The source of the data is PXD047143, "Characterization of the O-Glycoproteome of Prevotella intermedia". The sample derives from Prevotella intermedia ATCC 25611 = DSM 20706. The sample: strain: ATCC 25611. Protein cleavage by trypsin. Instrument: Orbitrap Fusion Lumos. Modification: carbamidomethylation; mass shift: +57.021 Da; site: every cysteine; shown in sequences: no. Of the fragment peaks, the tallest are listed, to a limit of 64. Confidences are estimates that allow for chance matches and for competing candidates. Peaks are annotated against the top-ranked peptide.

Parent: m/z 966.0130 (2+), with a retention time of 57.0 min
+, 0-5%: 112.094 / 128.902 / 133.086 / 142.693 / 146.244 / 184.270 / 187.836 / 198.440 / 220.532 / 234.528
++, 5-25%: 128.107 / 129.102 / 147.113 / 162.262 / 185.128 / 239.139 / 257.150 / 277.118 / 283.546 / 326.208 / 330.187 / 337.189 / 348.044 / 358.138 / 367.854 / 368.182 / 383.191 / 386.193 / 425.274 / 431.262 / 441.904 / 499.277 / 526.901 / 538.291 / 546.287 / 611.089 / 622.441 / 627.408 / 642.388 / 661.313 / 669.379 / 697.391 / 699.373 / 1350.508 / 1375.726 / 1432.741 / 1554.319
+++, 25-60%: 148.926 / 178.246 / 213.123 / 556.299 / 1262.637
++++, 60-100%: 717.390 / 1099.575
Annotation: 717.390 y7, 1099.575 y11, 1262.637 y12 +Y, 1375.726 y13 +I, 1432.741 y14 +G, 257.150 b2 +(ac)-IT, 386.193 b3 +E, 499.277 b4 +L, 556.299 b5 +G, 669.379 b6 +I, 699.373 y7-H2O, 239.139 b2-H2O, 368.182 b3-H2O, 538.291 b5-H2O, 128.107 a1, 383.191 int PAVD
Likeliest peptide: (ac)-ITELGIYPAVDPLGSTSR, 0.40; else something unlisted, 0.60
Observed mass: 1930.011 Da